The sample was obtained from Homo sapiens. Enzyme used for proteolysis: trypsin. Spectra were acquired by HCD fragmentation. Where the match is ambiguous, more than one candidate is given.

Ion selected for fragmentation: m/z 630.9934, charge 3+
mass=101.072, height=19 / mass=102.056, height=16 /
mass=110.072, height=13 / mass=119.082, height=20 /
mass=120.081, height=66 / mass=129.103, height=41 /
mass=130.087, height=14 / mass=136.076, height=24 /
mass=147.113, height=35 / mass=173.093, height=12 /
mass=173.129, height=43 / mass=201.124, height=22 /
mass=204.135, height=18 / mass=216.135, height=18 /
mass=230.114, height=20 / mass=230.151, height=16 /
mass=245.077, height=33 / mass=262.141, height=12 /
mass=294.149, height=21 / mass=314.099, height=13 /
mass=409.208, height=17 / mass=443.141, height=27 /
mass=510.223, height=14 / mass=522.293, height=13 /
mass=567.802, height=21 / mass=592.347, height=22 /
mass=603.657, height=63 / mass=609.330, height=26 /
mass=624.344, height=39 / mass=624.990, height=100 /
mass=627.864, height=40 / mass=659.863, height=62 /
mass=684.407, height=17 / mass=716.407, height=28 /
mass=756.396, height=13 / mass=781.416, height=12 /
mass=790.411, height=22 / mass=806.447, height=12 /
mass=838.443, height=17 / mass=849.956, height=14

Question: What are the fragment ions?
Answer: y1 +K at 147.11, y2 +M[+15.9949] at 294.15, y4 +SE at 510.22, y9++ at 567.80, y10++ +L at 624.34, y11++ +A at 659.86, y12++ +L at 716.41, y14++ +DE at 838.44, y1-H2O at 129.10, y1-NH3 at 130.09, y2-CH4SO at 230.15, y10-CH4SO++ at 592.35, y11-CH4SO++ at 627.86, y12-CH4SO++ at 684.41, b3-NH3 at 314.10, b4-NH3 at 443.14, b14-H2O++ at 790.41, a1 at 101.07, parent-H2O+++ at 624.99, int(LS-CO) at 173.13, int(LS) at 201.12, int(DE) at 245.08, imm E at 102.06

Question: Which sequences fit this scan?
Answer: {"QSDELALVRQQLSEM[+15.9949]K": 0.99}

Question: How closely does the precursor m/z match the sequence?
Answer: Expected m/z 630.9912; deviation +3.5 ppm.

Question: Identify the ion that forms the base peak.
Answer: m/z 624.990 corresponds to parent-H2O+++, i.e. the whole peptide after loss of water.

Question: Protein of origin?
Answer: Ribosome-binding protein 1 (RRBP1, Q9P2E9), residues 1247 to 1262.

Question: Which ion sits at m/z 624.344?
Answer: The peak at m/z 624.344 is assigned to y10++, which represents the last 10 residues (LVRQQLSEMK), charge 2+.